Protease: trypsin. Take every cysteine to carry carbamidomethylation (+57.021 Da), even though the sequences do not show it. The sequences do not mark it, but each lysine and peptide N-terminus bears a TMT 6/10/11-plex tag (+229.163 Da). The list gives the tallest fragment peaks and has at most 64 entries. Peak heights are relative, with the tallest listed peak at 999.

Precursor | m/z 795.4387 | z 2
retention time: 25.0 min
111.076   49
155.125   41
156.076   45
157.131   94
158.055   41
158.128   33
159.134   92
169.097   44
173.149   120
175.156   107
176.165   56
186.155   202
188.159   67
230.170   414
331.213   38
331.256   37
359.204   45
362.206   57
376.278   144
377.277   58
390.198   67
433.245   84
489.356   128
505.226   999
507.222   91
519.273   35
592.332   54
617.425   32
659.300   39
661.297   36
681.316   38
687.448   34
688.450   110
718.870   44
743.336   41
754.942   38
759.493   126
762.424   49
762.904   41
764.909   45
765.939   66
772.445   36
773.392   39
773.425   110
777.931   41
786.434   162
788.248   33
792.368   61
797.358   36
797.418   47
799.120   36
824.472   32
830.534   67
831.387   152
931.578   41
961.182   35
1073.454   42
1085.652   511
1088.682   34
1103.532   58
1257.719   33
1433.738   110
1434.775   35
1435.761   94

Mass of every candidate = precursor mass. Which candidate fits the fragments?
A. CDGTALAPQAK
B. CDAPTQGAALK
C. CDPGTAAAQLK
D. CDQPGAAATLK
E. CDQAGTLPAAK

Answer: C

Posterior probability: 0.99
Fragment annotation:
mz,ion
230.170,tag ion
362.206,a1
376.278,y1
390.198,b1
489.356,y2
505.226,b2
592.332,y10-17^2
617.425,y3
659.300,b4
688.450,y4
759.493,y5
786.434,parent-18^2
830.534,y6
831.387,b6
931.578,y7
1085.652,y9